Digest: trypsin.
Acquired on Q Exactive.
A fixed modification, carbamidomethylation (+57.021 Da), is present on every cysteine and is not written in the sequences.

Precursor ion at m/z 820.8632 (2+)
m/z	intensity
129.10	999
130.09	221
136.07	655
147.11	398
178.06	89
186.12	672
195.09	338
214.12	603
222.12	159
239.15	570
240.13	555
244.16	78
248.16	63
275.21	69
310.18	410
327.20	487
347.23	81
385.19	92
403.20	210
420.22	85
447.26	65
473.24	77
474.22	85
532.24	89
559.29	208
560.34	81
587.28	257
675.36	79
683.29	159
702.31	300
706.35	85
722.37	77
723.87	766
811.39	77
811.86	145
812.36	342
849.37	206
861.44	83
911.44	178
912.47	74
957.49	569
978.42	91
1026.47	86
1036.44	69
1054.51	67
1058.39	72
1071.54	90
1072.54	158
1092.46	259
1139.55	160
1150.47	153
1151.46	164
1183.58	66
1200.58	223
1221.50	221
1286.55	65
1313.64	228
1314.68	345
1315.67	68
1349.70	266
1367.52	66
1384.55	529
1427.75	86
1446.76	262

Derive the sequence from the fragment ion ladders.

With m/z 820.8632 and charge 2+, the precursor has a neutral mass of 1639.712 Da.

Take water plus a proton (19.018) as the start and read the y series from the C-terminus:
y1 147.11: +128.09 = K
y2 310.18: +163.07 = Y
y3 473.24: +163.06 = Y
y4 587.28: +114.04 = N
y5 702.31: +115.03 = D
y6 849.37: +147.06 = F
y7 978.42: +129.05 = E
y8 1092.46: +114.04 = N
y9 1221.50: +129.04 = E
y10 1384.55: +163.05 = Y
MH+ - last y ion: 256.17 = maybe K + Q; order not shown

The steps fix [256.17 Da]YENEFDNYYK, where a mass stands for residues that they leave open.

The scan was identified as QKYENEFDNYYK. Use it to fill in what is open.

256.17 Da is QK, whose residues add up to 256.154.
Peptide mass: 1639.715 Da (calculated).

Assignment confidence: confident
What each peak is: [(129.10, "y1-H2O"), (130.09, "y1-NH3"), (136.07, "immonium Y"), (147.11, "y1"), (239.15, "b2-H2O"), (240.13, "b2-NH3"), (310.18, "y2"), (403.20, "b3-NH3"), (420.22, "b3"), (473.24, "y3"), (532.24, "b4-NH3"), (587.28, "y4"), (702.31, "y5"), (811.86, "parent-H2O++"), (812.36, "parent-NH3++"), (849.37, "y6"), (978.42, "y7"), (1036.44, "b8-H2O"), (1092.46, "y8"), (1150.47, "b9-H2O"), (1151.46, "b9-NH3"), (1221.50, "y9"), (1367.52, "y10-NH3"), (1384.55, "y10")]